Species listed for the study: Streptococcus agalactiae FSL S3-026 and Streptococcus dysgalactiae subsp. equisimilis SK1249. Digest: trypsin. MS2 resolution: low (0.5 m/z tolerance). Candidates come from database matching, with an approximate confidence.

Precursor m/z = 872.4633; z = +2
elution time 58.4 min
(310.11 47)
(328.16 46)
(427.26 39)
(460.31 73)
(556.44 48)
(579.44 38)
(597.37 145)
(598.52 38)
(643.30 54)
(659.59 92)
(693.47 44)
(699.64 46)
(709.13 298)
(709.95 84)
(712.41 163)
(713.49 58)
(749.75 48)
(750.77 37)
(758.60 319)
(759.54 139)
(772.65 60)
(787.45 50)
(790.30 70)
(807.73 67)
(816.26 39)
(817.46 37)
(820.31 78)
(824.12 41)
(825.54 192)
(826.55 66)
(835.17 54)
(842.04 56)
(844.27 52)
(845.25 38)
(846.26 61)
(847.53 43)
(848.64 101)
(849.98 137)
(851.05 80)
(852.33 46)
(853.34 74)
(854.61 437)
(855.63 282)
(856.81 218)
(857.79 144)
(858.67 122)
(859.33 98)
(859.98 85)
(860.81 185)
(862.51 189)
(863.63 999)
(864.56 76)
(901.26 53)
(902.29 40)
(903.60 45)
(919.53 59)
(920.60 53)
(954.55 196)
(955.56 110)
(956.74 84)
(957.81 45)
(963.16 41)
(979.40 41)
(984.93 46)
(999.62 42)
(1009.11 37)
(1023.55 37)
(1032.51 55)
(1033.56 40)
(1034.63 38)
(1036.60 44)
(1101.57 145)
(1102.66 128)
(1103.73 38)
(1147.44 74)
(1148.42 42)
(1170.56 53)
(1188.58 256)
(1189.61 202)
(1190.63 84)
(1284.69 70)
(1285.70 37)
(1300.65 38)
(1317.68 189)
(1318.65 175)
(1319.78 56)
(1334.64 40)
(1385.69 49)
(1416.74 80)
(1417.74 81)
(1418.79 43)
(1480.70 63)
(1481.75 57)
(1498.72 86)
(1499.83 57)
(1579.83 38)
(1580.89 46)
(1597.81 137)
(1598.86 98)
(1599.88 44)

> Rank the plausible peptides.
1) EVVVESFELDHTIVK (very strong)

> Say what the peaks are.
b3-H2O 310.11
b3 328.16
b4 427.26
y4 460.31
b5 556.44
y5-H2O 579.44
y5 597.37
y5 iso1 598.52
b6 643.30
y11++ 659.59
y12++ 709.13
y6 712.41
y6 iso1 713.49
y13++ 758.60
y7 825.54
y7 iso1 826.55
p-H2O++ 863.63
b8 919.53
y8 954.55
y8 iso1 955.56
b9 1032.51
b9 iso1 1033.56
y9 1101.57
y9 iso1 1102.66
y10-H2O 1170.56
y10 1188.58
y10 iso1 1189.61
b11 1284.69
b11 iso1 1285.70
y11-NH3 1300.65
y11 1317.68
y11 iso1 1318.65
b12 1385.69
y12 1416.74
y12 iso1 1417.74
b13-H2O 1480.70
b13-H2O iso1 1481.75
b13 1498.72
b13 iso1 1499.83
b14-H2O 1579.83
b14 1597.81
b14 iso1 1598.86

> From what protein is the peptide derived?
S-ribosylhomocysteine lyase (luxS, P65332, Streptococcus agalactiae), residues 4 to 18.

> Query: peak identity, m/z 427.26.
The peak at m/z 427.26 comes from b4, that is, the first 4 residues (EVVV), charge 1+.